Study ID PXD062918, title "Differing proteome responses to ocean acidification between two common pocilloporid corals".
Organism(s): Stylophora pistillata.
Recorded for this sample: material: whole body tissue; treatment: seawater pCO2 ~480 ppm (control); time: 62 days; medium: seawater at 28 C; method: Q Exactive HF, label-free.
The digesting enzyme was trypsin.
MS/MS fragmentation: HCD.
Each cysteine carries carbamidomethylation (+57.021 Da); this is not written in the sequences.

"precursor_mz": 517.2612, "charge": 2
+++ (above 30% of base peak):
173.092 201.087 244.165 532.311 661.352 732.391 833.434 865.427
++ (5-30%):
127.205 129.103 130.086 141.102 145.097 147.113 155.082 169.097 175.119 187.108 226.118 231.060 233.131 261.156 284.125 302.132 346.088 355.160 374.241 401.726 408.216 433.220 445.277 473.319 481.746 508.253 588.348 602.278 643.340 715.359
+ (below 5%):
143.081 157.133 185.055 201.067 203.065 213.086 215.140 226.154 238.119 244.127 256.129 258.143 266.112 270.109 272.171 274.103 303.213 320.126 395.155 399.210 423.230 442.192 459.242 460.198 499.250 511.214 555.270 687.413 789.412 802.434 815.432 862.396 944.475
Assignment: AETAESALNK (99%)
Elemental formula: C42H72N12O18
Calculated mass: 1032.5088 Da
Precursor error: -0.9 ppm
Protein match: Myosin heavy chain, striated muscle (AWC38_SpisGene5058, A0A2B4SM05)
Taxon: Stylophora pistillata
Measured neutral mass: 1032.508 Da
Order not shown by the fragments: none
Assigned peaks:
  129.103 y1-H2O
  130.086 y1-NH3
  147.113 y1
  173.092 a2
  201.087 b2
  244.127 y2-NH3
  258.143 y5-NH3 2+
  261.156 y2
  284.125 b3-H2O
  302.132 b3
  355.160 b4-H2O
  374.241 y3
  408.216 y8-H2O 2+
  445.277 y4
  481.746 y9 2+
  508.253 p-H2O 2+
  532.311 y5
  643.340 y6-H2O
  661.352 y6
  715.359 y7-NH3
  732.391 y7
  815.432 y8-H2O
  833.434 y8
  944.475 y9-H2O